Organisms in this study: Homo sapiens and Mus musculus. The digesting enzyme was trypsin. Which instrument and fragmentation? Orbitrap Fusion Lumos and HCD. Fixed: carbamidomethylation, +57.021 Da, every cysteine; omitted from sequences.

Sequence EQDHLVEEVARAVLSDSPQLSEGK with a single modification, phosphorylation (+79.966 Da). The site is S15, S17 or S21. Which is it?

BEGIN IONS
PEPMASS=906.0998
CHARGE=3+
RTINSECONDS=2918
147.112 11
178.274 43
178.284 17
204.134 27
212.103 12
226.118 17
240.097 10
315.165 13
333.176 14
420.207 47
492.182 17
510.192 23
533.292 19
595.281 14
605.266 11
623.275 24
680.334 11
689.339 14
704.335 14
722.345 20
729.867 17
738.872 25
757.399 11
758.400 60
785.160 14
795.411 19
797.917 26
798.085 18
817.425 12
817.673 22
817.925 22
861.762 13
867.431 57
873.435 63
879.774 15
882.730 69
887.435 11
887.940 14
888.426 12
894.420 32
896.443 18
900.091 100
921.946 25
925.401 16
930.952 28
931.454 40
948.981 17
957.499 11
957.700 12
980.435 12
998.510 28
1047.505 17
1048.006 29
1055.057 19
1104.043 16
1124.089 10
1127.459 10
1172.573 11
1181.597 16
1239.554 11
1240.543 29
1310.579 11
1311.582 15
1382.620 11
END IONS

The modification is placed on S17, which gives EQDHLVEEVARAVLSDS(ph)PQLSEGK. It is S17, and not S15, that fits b16 2+ at 896.443 and y8 at 925.401. Fits S17, not S21: y4 at 420.207, y5 at 533.292 and y7 at 758.400.

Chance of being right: 95%
Fragment matches: [(147.11, "y1"), (204.13, "y2"), (226.12, "int PQ"), (240.10, "b2-H2O"), (315.17, "y3-H2O"), (333.18, "y3"), (420.21, "y4"), (492.18, "b4-H2O"), (510.19, "b4"), (533.29, "y5"), (595.28, "a5"), (605.27, "b5-H2O"), (623.28, "b5"), (680.33, "b12-H2O 2+"), (689.34, "b12 2+"), (704.34, "b6-H2O"), (722.35, "b6"), (729.87, "b13-H2O 2+"), (738.87, "b13 2+"), (758.40, "y7"), (795.41, "b14 2+"), (873.44, "p-H3PO4 3+"), (887.44, "b16-H2O 2+"), (887.94, "b16-H2O 2+ isotope"), (896.44, "b16 2+"), (900.09, "p-H2O 3+"), (925.40, "y8"), (930.95, "b17-H3PO4 2+"), (931.45, "b17-H3PO4 2+ isotope"), (948.98, "y18-H3PO4 2+"), (980.44, "b8"), (998.51, "y19-H3PO4 2+"), (1047.51, "y19 2+"), (1048.01, "y19 2+ isotope"), (1055.06, "y20-H3PO4 2+"), (1104.04, "y20 2+"), (1127.46, "y10"), (1172.57, "y21 2+"), (1240.54, "y11")]